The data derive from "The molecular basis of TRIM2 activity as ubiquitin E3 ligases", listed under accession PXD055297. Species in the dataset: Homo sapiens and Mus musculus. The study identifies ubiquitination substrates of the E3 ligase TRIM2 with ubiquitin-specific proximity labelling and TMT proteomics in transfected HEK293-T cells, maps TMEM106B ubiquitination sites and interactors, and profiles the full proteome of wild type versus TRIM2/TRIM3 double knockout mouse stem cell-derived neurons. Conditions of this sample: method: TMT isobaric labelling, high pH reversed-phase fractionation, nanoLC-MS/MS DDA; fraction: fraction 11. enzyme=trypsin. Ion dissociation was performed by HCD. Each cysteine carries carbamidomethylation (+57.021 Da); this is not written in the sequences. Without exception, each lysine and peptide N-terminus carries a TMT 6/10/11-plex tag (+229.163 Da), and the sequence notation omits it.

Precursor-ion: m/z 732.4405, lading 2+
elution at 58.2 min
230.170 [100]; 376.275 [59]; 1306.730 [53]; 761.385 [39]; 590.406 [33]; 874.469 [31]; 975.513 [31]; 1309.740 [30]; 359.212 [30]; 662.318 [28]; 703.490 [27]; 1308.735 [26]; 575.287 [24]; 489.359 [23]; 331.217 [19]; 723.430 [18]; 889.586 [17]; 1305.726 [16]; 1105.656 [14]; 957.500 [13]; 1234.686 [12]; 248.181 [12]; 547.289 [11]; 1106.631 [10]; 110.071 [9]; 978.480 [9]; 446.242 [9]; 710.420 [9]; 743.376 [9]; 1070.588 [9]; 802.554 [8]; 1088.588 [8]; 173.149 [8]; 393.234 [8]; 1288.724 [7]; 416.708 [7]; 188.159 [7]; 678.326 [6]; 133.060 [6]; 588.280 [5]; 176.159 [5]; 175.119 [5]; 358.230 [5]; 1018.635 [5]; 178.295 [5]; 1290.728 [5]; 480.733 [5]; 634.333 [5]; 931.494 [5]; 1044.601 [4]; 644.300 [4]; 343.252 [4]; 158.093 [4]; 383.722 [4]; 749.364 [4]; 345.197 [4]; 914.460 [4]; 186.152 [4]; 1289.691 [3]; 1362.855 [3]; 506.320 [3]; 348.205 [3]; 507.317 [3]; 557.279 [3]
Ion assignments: cleaved tag = 230.170; a(1) = 331.217; b(1) = 359.212; y(1) = 376.275; b(2) = 446.242; y(2) = 489.359; a(3) = 547.289; b(3)-H2O = 557.279; b(3) = 575.287; y(3) = 590.406; b(4)-H2O = 644.300; b(4) = 662.318; y(4) = 703.490; parent-H2O^2 = 723.430; b(5)-H2O = 743.376; b(5) = 761.385; y(5) = 802.554; b(6) = 874.469; y(6) = 889.586; b(7)-H2O = 957.500; b(7) = 975.513; y(7) = 1018.635; b(8)-H2O = 1070.588; b(8) = 1088.588; y(8) = 1105.656
Top candidate: ESESVLTLK [99%]
PTMs: only the fixed ones
Molecular formula: C59[13C]8H116N12[15N]2O21
Calculated monoisotopic mass: 1462.8649 Da
Mass error: +1.1 ppm
Matched intensity: 64%
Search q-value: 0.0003
Neutral mass: 1462.866 Da
Cleavage: one end was not made by the enzyme